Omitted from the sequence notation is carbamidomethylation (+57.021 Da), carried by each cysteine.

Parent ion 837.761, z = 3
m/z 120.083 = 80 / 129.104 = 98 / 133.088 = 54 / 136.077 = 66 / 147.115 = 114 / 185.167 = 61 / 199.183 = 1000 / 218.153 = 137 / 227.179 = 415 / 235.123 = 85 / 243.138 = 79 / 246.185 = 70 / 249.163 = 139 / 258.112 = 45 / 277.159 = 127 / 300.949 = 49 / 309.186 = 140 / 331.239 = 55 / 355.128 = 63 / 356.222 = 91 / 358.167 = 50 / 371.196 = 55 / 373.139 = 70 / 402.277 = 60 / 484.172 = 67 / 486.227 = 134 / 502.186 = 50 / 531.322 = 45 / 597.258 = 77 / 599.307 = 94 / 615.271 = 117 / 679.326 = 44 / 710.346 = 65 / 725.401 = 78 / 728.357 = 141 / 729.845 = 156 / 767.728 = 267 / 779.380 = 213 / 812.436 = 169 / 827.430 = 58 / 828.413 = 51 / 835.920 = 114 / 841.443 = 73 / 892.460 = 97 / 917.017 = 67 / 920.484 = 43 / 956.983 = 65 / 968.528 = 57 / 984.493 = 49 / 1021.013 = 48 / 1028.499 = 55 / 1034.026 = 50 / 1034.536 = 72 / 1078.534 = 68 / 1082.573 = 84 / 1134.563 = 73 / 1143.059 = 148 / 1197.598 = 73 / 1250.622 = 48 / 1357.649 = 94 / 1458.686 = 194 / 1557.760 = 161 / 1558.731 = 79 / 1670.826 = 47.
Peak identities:
147.115  y(1) +K
218.153  y(2) +A
331.239  y(3) +I
402.277  y(4) +A
531.322  y(5) +E
725.401  y(7) +GH
812.436  y(8) +S
968.528  y(10) +GV
1082.573  y(11) +N
1197.598  y(12) +D
1357.649  y(13) +C
679.326  y(13)++
1458.686  y(14) +T
729.845  y(14)++
1557.760  y(15) +V
779.380  y(15)++
1670.826  y(16) +I
835.920  y(16)++
892.460  y(17)++ +L
956.983  y(18)++ +E
1021.013  y(20)++ +GA
1078.534  y(21)++ +D
1143.059  y(22)++ +E
227.179  b(2) +LI
356.222  b(3) +E
599.307  b(6) +DGA
728.357  b(7) +E
841.443  b(8) +L
129.104  y(1)-H2O
710.346  b(7)-H2O
199.183  a(2)
243.138  internal IE
258.112  internal GAE
358.167  internal IED
371.196  internal GAEL
373.139  internal EDGA
Putative IDs:
  LIEDGAELIVTCDNGVSGHEAIAK [0.99]
Elemental formula: C106H175N29O39S
Theoretical neutral mass: 2510.2323 Da
Bond coverage: 19 of 23
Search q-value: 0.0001
Source protein: Single-stranded-DNA-specific exonuclease RecJ (recJ, A0A7Z8CYG0)
Protein positions: 135-158
Order not fixed by the main ion series: G5-A6, G15-V16, G18-H19

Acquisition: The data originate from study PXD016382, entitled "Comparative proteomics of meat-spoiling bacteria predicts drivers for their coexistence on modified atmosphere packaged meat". Cleaved with trypsin. Peptides were fragmented with HCD and the spectra were recorded on Q Exactive HF-X.